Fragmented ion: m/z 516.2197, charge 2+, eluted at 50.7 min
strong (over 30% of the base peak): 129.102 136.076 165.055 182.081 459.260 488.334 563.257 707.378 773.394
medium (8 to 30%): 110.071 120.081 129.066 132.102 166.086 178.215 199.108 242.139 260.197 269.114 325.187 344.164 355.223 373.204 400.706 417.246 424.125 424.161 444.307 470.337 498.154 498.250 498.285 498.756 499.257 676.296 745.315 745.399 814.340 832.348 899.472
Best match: TPFSQDSSY
Probability correct: 99%
Calculated monoisotopic mass: 1030.4244 Da
Precursor mass error: +0.5 ppm
Explained intensity: 27%
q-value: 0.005
Organism: Homo sapiens
Fragment matches: 182.081 y1, 136.076 immonium Y, 269.114 y2, 120.081 immonium F, 676.296 b6, 832.348 b8-H2O, 745.315 b7-H2O, 199.108 b2

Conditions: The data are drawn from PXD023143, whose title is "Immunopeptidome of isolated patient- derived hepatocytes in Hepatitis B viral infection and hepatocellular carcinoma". The material is from Homo sapiens. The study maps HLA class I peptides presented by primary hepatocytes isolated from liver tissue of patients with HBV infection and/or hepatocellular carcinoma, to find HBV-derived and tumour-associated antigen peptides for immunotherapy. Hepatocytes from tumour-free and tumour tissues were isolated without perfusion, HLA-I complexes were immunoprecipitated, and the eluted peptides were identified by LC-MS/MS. Experimental condition: extract: HLA-I bound peptides (immunoprecipitation). Protease digestion: not performed. Data were collected with HCD fragmentation on Orbitrap Fusion Lumos.